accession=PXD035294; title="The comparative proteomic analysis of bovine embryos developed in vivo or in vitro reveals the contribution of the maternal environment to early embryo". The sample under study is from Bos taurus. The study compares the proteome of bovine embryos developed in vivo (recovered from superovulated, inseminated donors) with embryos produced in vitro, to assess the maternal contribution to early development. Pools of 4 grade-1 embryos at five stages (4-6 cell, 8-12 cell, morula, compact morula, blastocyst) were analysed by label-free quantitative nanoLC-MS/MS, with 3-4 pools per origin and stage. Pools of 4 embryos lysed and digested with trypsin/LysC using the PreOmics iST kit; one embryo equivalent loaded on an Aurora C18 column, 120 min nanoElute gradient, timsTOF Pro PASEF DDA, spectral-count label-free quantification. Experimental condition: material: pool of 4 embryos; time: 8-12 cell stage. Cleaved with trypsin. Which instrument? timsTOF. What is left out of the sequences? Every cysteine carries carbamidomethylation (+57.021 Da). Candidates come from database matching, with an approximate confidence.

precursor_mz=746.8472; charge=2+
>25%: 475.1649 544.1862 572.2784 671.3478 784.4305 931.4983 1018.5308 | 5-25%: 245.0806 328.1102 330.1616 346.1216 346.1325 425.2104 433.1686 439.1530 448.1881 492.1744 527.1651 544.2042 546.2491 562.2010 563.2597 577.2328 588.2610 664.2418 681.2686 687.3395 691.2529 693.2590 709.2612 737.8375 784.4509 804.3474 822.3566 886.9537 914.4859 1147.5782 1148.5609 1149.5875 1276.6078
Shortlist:
- TDEESFIVFSYR [99%]
PTMs: none
Error: -5.6 ppm
Share of listed intensity explained: 79%
Bond coverage: 8 of 11
From protein: Metalloendopeptidase (TLL2, F1MF35)
Species: Bos taurus
Neutral mass: 1491.680 Da
Ions assigned:
425.2104 → y3
572.2784 → y4
671.3478 → y5
784.4305 → y6
931.4983 → y7
1018.5308 → y8
1147.5782 → y9
1276.6078 → y10
346.1216 → b3
475.1649 → b4
562.2010 → b5
709.2612 → b6
822.3566 → b7
914.4859 → y7-NH3
328.1102 → b3-H2O
544.1862 → b5-H2O
691.2529 → b6-H2O
804.3474 → b7-H2O
681.2686 → a6
737.8375 → prec-H2O(2+)